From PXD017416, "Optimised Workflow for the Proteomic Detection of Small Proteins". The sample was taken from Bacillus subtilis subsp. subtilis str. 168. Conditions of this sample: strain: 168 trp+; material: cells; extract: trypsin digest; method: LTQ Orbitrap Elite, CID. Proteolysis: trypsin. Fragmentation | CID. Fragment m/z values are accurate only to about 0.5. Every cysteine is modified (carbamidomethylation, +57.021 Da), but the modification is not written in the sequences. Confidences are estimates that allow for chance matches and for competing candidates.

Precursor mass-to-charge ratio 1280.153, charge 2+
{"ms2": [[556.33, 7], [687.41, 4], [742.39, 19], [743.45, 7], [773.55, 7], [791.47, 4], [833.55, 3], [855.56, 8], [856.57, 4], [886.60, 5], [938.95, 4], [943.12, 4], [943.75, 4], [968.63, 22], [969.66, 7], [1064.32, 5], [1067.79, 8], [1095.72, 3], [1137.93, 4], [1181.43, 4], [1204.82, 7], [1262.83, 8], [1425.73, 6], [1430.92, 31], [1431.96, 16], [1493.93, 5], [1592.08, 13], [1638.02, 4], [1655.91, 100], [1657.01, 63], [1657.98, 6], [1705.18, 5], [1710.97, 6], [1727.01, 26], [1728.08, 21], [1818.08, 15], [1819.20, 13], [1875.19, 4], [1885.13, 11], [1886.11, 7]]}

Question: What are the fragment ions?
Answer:
1655.91 → y14+
1657.01 → y14+ isotope
1430.92 → y12+
1727.01 → y15+
968.63 → y8+
1728.08 → y15+ isotope
742.39 → y6+
1431.96 → y12+ isotope
1818.08 → b17+
1819.20 → b17+ isotope
1592.08 → b15+
1885.13 → y17+
855.56 → y7+
1067.79 → y9+
1204.82 → y10+
743.45 → y6+ isotope
1886.11 → y17+ isotope
969.66 → y8+ isotope
556.33 → y4+
886.60 → b9-H2O+
1064.32 → y19++
1705.18 → b16+
1875.19 → b18+
943.12 → y17++
1137.93 → y20++
856.57 → y7+ isotope
1638.02 → y14-H2O+
833.55 → b8+

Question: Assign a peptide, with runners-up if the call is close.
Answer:
* LTAFLESAAPQPEHVLIGEYSMR (prob. 99%)

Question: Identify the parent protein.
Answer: HTH-type transcriptional repressor MelR (melR, O34829), residues 208 to 230.

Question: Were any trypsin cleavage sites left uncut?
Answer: None.